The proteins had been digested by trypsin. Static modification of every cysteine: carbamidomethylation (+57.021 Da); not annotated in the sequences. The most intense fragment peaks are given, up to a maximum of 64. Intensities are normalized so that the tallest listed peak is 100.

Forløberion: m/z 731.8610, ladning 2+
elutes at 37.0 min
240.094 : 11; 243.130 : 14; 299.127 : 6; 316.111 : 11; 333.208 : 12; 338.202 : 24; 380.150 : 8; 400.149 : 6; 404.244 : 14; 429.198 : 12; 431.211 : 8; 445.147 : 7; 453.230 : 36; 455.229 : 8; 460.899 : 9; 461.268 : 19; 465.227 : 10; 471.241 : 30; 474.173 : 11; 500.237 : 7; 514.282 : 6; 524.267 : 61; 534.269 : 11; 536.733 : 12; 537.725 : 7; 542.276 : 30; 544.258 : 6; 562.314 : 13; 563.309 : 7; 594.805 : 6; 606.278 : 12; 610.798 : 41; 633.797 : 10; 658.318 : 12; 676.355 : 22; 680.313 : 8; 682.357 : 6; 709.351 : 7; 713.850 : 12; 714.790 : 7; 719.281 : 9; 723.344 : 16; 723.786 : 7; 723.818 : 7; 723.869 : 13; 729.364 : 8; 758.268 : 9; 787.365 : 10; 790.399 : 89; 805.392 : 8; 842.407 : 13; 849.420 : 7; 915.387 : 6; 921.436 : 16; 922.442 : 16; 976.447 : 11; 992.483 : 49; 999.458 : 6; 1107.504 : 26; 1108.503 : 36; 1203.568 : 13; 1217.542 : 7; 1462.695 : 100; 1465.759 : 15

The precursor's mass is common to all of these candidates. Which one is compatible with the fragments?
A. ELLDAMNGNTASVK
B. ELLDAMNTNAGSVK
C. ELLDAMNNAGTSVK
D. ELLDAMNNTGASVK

D. Matched b and y fragment ions: 13 for A, 13 for B, 13 for C and 15 for D.

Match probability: 0.99
Peak identities:
mz,ion
243.13,b2
333.21,y3
338.20,b3-H2O
404.24,y4
453.23,b4-H2O
461.27,y5
471.24,b4
514.28,a5
524.27,b5-H2O
542.28,b5
562.31,y6
610.80,y12^2
676.36,y7
723.34,prec-NH3^2
787.37,b7
790.40,y8
921.44,y9
922.44,y9+i
992.48,y10
1107.50,y11
1108.50,y11+i
1203.57,y12-NH3
1217.54,b12